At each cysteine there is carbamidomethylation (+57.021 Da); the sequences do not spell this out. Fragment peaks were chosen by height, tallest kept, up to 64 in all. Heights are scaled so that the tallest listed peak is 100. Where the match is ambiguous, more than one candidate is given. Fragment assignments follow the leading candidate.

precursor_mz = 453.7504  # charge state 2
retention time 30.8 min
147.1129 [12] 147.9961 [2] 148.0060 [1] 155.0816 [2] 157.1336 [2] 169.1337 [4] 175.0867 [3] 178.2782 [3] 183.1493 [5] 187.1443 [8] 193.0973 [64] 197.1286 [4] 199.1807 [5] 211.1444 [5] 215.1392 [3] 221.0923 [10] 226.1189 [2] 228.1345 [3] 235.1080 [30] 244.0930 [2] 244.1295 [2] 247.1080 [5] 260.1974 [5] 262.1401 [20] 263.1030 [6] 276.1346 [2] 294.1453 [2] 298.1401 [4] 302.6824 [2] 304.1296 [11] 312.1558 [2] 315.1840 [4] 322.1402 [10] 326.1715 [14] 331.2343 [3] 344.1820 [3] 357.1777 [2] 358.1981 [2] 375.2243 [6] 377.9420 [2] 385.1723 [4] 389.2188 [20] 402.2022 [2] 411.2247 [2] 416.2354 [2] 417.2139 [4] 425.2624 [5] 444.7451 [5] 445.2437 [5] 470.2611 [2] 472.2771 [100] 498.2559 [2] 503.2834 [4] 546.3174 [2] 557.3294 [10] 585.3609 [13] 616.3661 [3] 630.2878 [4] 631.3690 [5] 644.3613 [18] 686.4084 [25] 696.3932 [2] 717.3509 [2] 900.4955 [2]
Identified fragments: 472.2771 -> y(4)+, 193.0973 -> a(2)+, 686.4084 -> y(6)+, 262.1401 -> y(2)+, 326.1715 -> internal PLD, 585.3609 -> y(5)+, 147.1129 -> y(1)+, 304.1296 -> b(3)-H2O+, 322.1402 -> b(3)+, 221.0923 -> b(2)+, 187.1443 -> internal TI-CO, 375.2243 -> y(3)+, 445.2437 -> p-H2O++ M+1, 183.1493 -> internal IP-CO, 444.7451 -> p-H2O++, 211.1444 -> internal IP, 417.2139 -> b(4)-H2O+, 197.1286 -> internal TI-H2O, 215.1392 -> internal TI, 294.1453 -> a(3)+, 416.2354 -> y(7)-H2O++, 244.1295 -> y(2)-H2O+, 358.1981 -> y(3)-NH3+
First choice: GYTIPLDK, probability 50%; else GYTIPIDK, probability 50%
Leucine and isoleucine cannot be told apart here.
Precursor neutral mass: 905.486 Da

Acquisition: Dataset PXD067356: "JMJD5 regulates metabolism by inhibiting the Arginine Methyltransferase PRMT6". The study covers Homo sapiens and Mus musculus. Recorded for this sample: genotype: JMJD5 catalytically dead mutant. The digesting enzyme was trypsin. MS2 spectra: HCD, acquired on Orbitrap Fusion Lumos.